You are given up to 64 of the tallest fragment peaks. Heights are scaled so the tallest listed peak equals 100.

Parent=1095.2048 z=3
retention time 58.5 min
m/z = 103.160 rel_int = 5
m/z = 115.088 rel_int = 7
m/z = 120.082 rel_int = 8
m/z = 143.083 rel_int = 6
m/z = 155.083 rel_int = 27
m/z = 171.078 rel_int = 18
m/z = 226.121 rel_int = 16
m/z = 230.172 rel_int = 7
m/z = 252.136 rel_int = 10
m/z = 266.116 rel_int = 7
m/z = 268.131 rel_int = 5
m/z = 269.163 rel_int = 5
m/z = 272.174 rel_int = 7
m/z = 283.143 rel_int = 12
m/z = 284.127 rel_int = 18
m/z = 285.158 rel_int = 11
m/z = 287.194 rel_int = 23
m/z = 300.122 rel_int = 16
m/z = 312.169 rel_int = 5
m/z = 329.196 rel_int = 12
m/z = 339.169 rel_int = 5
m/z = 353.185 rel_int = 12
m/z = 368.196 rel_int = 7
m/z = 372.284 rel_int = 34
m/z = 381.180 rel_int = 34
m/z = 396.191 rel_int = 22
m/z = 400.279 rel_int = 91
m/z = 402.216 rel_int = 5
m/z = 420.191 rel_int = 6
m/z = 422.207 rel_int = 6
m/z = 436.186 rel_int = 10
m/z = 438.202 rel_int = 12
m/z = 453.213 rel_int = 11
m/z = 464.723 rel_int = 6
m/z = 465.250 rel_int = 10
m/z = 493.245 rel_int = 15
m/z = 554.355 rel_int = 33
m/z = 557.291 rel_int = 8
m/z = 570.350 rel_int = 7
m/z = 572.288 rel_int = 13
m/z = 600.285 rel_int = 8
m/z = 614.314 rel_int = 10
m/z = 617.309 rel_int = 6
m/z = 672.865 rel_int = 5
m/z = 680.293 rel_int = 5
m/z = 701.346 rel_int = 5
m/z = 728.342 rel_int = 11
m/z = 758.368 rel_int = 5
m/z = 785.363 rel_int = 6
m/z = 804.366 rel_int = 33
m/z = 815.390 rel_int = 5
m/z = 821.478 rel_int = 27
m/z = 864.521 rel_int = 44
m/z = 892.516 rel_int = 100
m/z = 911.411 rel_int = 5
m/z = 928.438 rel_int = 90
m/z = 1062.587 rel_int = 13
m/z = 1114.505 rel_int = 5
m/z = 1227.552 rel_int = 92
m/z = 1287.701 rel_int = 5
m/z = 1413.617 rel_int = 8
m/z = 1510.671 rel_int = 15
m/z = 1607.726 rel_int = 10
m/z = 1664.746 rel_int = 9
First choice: [TMT6plex]-GLPGPP[Oxidation]GAP[Oxidation]GPQGFQGPPGEP[Oxidation]GEP[Oxidation]GGSGPMGPR
ID confidence: about even, 50%
Close rivals: [TMT6plex]-GLP[Oxidation]GPPGAP[Oxidation]GPQGFQGPPGEP[Oxidation]GEP[Oxidation]GGSGPMGPR [less likely, 20%]; another sequence or form [less likely, 30%]
Neutral mass: 3282.593 Da
Fragment matches for the leading candidate:
m/z = 103.160 rel_int = 5 ion = ?
m/z = 115.088 rel_int = 7 ion = ?
m/z = 120.082 rel_int = 8 ion = imm(F)
m/z = 143.083 rel_int = 6 ion = int. P[Oxidation]G-CO
m/z = 155.083 rel_int = 27 ion = int. PG
m/z = 171.078 rel_int = 18 ion = int. P[Oxidation]G
m/z = 226.121 rel_int = 16 ion = int. PQ
m/z = 230.172 rel_int = 7 ion = cleaved tag
m/z = 252.136 rel_int = 10 ion = int. PGP
m/z = 266.116 rel_int = 7 ion = int. PGE-H2O
m/z = 268.131 rel_int = 5 ion = int. GPP[Oxidation]
m/z = 269.163 rel_int = 5 ion = ?
m/z = 272.174 rel_int = 7 ion = y2+
m/z = 283.143 rel_int = 12 ion = int. GPQ
m/z = 284.127 rel_int = 18 ion = int. PGE
m/z = 285.158 rel_int = 11 ion = ?
m/z = 287.194 rel_int = 23 ion = b1+
m/z = 300.122 rel_int = 16 ion = int. GEP[Oxidation]
m/z = 312.169 rel_int = 5 ion = y3-NH3+
m/z = 329.196 rel_int = 12 ion = y3+
m/z = 339.169 rel_int = 5 ion = int. PP[Oxidation]GA
m/z = 353.185 rel_int = 12 ion = ?
m/z = 368.196 rel_int = 7 ion = ?
m/z = 372.284 rel_int = 34 ion = a2+
m/z = 381.180 rel_int = 34 ion = int. PPGE
m/z = 396.191 rel_int = 22 ion = int. P[Oxidation]GPQ
m/z = 400.279 rel_int = 91 ion = b2+
m/z = 402.216 rel_int = 5 ion = ?
m/z = 420.191 rel_int = 6 ion = ?
m/z = 422.207 rel_int = 6 ion = int. PGPP[Oxidation]G
m/z = 436.186 rel_int = 10 ion = ?
m/z = 438.202 rel_int = 12 ion = ?
m/z = 453.213 rel_int = 11 ion = int. P[Oxidation]GPQG
m/z = 464.723 rel_int = 6 ion = y10++
m/z = 465.250 rel_int = 10 ion = ?
m/z = 493.245 rel_int = 15 ion = int. PGPP[Oxidation]GA
m/z = 554.355 rel_int = 33 ion = b4+
m/z = 557.291 rel_int = 8 ion = y5+
m/z = 570.350 rel_int = 7 ion = ?
m/z = 572.288 rel_int = 13 ion = ?
m/z = 600.285 rel_int = 8 ion = int. P[Oxidation]GPQGF
m/z = 614.314 rel_int = 10 ion = y6+
m/z = 617.309 rel_int = 6 ion = ?
m/z = 672.865 rel_int = 5 ion = ?
m/z = 680.293 rel_int = 5 ion = ?
m/z = 701.346 rel_int = 5 ion = y7+
m/z = 728.342 rel_int = 11 ion = ?
m/z = 758.368 rel_int = 5 ion = y8+
m/z = 785.363 rel_int = 6 ion = ?
m/z = 804.366 rel_int = 33 ion = y17++
m/z = 815.390 rel_int = 5 ion = y9+
m/z = 821.478 rel_int = 27 ion = b7+
m/z = 864.521 rel_int = 44 ion = a8+
m/z = 892.516 rel_int = 100 ion = b8+
m/z = 911.411 rel_int = 5 ion = y10-NH3+
m/z = 928.438 rel_int = 90 ion = y10+
m/z = 1062.587 rel_int = 13 ion = b10+
m/z = 1114.505 rel_int = 5 ion = y12+
m/z = 1227.552 rel_int = 92 ion = y13+
m/z = 1287.701 rel_int = 5 ion = b12+
m/z = 1413.617 rel_int = 8 ion = y15+
m/z = 1510.671 rel_int = 15 ion = y16+
m/z = 1607.726 rel_int = 10 ion = y17+
m/z = 1664.746 rel_int = 9 ion = y18+

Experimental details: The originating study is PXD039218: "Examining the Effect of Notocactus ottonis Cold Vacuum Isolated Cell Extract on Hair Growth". Sample conditions: organism: Mus musculus; material: skin; treatment: vehicle (propylene glycol, ethanol, water); time: 1 week; fraction: 4. Protein digestion was performed with trypsin. The mass spectrometer used was Q Exactive, with HCD as the fragmentation method.